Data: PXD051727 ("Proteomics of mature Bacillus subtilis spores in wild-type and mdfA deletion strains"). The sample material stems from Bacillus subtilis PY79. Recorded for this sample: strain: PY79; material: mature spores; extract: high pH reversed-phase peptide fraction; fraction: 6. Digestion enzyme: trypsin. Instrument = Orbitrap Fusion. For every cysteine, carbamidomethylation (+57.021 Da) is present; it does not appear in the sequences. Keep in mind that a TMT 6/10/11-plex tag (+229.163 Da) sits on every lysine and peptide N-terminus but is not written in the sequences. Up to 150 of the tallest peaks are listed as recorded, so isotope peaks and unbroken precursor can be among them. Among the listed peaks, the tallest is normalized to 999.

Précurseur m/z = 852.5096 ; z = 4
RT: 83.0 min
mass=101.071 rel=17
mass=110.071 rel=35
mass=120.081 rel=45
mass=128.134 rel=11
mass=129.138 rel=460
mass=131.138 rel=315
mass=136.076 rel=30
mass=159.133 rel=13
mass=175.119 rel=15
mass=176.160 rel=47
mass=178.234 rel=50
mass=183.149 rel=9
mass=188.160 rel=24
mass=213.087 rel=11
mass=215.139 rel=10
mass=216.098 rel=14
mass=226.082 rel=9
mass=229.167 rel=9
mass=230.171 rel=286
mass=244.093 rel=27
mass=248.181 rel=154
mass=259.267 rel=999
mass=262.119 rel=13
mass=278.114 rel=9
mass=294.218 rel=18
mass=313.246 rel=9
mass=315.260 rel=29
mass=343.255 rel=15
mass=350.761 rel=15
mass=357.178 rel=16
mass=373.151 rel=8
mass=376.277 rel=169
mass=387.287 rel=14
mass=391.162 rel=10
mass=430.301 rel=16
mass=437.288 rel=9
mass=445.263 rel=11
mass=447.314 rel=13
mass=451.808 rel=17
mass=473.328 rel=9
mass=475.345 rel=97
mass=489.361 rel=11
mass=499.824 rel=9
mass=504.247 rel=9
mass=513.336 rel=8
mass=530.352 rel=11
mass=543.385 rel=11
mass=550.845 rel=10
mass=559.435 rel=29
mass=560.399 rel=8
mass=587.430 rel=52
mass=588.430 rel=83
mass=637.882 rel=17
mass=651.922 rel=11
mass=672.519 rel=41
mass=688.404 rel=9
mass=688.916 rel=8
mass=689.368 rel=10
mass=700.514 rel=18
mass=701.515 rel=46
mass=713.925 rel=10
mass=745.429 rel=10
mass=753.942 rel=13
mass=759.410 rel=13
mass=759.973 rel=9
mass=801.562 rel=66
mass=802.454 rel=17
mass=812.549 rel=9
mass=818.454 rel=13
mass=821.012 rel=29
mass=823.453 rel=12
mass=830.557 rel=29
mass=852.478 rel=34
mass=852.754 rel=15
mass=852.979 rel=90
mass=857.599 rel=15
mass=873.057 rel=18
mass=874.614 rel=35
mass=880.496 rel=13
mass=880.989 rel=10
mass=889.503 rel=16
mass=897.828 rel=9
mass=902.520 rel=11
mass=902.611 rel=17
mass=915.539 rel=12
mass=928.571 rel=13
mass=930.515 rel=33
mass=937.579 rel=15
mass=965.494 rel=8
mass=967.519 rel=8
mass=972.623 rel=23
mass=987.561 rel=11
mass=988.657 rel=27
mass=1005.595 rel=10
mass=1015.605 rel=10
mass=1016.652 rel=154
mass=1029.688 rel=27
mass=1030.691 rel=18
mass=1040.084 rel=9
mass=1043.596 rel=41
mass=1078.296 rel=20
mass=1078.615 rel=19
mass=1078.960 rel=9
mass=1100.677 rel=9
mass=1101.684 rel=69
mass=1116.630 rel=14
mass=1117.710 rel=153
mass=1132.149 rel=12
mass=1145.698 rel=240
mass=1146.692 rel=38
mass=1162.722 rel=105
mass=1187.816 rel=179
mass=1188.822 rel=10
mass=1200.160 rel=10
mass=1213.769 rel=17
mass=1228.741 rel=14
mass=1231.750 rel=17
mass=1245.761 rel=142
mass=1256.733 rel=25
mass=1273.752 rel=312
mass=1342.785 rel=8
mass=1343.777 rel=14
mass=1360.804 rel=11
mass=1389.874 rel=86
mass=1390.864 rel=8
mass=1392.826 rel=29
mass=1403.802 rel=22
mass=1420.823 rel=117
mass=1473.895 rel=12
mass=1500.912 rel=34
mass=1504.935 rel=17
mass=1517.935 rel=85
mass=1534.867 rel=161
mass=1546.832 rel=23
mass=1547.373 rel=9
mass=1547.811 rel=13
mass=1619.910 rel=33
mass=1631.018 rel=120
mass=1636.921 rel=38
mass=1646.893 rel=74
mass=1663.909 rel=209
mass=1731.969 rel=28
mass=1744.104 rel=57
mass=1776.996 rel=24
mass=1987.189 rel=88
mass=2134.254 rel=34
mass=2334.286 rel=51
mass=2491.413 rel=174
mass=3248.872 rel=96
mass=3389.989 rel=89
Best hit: KITTNEQFNELIQSDKEIIVK
Conf.: 0.90
Mods: only the fixed ones
Chemical formula: C142[13C]16H264N32[15N]4O45
Calculated monoisotopic mass: 3405.9894 Da
Error: +5.8 ppm
Species: Bacillus subtilis
Neutral mass: 3406.009 Da
Order not fixed by the main ion series: none
Annotation:
reporter	129.14
reporter	131.14
b(7)+	1273.75
cleaved tag	230.17
b(6)+	1145.70
b(10)+	1663.91
y(6)+	1187.82
y(1)+	376.28
b(9)+	1534.87
b(5)+	1016.65
a(7)+	1245.76
y(10)+	1631.02
b(8)+	1420.82
y(2)+	475.35
y(13)+	1987.19
y(8)+	1389.87
y(9)+	1517.94
y(3)+	588.43
b(10)-NH3+	1646.89
b(3)+	801.56
y(11)+	1744.10
b(1)+	587.43
y(4)+	701.52
F immonium	120.08
a(2)+	672.52
b(6)+ iso1	1146.69
a(4)+	874.61
y(9)-NH3+	1500.91
y(14)+	2134.25
a(1)+	559.44
a(8)+	1392.83
y(5)+	830.56
internal-NE	244.09
a(5)+	988.66
b(7)-NH3+	1256.73
b(11)+	1777.00
b(8)-NH3+	1403.80
b(1)++	294.22
b(2)+	700.51
b(4)+	902.61
b(4)++	451.81
Q immonium	101.07
internal-NEL	357.18
b(2)++	350.76
internal-TN	216.10
y(12)-NH3++	928.57
internal-FN	262.12
b(10)-H2O++	823.45
y(7)++	651.92
reporter	128.13
internal-IT	215.14
internal-FNE	391.16
internal-SDKE	689.37
y(6)+ iso1	1188.82
y(5)-H2O+	812.55
internal-NE-H2O	226.08
internal-FNEL	504.25
b(5)-H2O++	499.82
internal-FNE-H2O	373.15